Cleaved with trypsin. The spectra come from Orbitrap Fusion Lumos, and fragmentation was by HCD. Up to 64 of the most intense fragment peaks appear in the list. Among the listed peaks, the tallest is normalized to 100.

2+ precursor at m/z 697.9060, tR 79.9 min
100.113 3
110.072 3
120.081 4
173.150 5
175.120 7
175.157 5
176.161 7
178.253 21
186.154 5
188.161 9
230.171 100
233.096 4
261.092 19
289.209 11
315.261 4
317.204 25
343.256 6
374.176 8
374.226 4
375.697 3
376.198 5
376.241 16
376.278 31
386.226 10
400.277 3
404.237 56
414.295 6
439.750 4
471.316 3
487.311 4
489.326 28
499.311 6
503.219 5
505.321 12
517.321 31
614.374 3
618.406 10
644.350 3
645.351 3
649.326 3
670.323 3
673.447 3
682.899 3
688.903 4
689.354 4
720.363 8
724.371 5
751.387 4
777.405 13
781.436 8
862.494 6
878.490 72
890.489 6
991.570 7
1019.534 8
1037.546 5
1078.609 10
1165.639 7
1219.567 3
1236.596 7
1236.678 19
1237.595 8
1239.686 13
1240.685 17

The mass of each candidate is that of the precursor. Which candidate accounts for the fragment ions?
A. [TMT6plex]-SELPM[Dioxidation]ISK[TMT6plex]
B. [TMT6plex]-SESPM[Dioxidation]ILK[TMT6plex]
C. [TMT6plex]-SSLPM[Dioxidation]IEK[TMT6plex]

Answer: C, [TMT6plex]-SSLPM[Dioxidation]IEK[TMT6plex]. The counts of b and y ions that match are 4 for A, 4 for B and 15 for C.

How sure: 90%
Identified fragments: whole tag 230.17 | y5 878.49 | b2 404.24 | b3 517.32 | y1 376.28 | a3 489.33 | b1 317.20 | int PM[Dioxidation] 261.09 | a2 376.24 | b5 777.41 | y2 505.32 | a1 289.21 | y3 618.41 | y7 1078.61 | b2-H2O 386.23 | int LPM[Dioxidation] 374.18 | y4 781.44 | b7 1019.53 | y6 991.57 | b3-H2O 499.31 | b6 890.49 | a6 862.49 | int PM[Dioxidation]IE 503.22 | y2-H2O 487.31 | precursor-H2O++ 688.90 | int PM[Dioxidation]-CO 233.10 | y5++ 439.75 | b4 614.37